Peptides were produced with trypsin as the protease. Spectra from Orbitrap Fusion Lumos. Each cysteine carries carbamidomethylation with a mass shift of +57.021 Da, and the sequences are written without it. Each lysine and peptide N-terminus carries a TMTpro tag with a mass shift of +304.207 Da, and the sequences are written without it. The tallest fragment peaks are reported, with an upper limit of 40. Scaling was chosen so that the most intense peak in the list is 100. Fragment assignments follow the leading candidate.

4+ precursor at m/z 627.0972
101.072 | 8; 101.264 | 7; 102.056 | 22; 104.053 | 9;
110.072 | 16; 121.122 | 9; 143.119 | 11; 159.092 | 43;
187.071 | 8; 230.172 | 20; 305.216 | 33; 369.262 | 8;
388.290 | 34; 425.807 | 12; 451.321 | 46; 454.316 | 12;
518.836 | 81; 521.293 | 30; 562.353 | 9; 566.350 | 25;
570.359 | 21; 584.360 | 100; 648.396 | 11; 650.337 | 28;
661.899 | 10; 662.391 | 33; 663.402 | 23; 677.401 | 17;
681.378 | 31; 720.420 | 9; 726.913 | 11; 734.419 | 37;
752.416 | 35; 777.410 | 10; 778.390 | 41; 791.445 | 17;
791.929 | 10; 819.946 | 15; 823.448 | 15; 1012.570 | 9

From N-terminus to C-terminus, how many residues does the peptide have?
The peptide has 14 residues.

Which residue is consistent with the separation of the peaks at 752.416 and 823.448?
The step is 71.032; alanine (A) has residue mass 71.037 and matches it.

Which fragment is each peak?
102.056 [imm(E)], 104.053 [imm(M)], 159.092 [imm(W)], 187.071 [GE internal], 305.216 [intact tag], 369.262 [b1++], 425.807 [b2++], 451.321 [y1], 454.316 [b3++], 518.836 [b4++], 566.350 [y2], 584.360 [b5++], 677.401 [b6++], 681.378 [y3], 734.419 [b7++], 752.416 [y4], 791.445 [b8++], 823.448 [y5]

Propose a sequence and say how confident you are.
KLGEMWNNTAADDK 0.99